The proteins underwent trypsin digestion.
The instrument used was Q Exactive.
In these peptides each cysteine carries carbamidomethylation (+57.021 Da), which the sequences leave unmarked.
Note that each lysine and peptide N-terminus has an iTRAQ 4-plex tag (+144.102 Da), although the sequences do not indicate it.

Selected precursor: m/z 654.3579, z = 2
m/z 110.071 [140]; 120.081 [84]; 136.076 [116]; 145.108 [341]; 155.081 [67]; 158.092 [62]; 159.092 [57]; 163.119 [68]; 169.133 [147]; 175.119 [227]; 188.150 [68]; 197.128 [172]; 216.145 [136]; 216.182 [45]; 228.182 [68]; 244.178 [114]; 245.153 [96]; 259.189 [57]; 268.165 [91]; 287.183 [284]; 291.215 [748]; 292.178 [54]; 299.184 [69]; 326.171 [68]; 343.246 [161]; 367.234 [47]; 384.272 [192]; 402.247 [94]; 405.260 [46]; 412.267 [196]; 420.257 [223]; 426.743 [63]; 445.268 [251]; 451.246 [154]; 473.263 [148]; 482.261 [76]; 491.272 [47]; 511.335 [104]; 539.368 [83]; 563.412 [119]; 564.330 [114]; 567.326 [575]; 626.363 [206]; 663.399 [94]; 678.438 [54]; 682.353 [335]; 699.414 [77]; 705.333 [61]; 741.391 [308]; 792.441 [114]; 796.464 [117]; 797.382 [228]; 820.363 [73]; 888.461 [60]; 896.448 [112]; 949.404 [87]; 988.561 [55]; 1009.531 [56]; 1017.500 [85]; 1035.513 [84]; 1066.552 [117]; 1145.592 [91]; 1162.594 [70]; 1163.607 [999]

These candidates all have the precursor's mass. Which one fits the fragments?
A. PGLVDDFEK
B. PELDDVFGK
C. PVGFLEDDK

It is A, PGLVDDFEK.

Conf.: 99%
Ion assignments:
291.215	y(1)
420.257	y(2)
567.326	y(3)
682.353	y(4)
797.382	y(5)
896.448	y(6)
1009.531	y(7)
1066.552	y(8)
299.184	b(2)
412.267	b(3)
511.335	b(4)
626.363	b(5)
741.391	b(6)
888.461	b(7)
1017.500	b(8)
402.247	y(2)-H2O
384.272	a(3)
120.081	immonium F
145.108	tag ion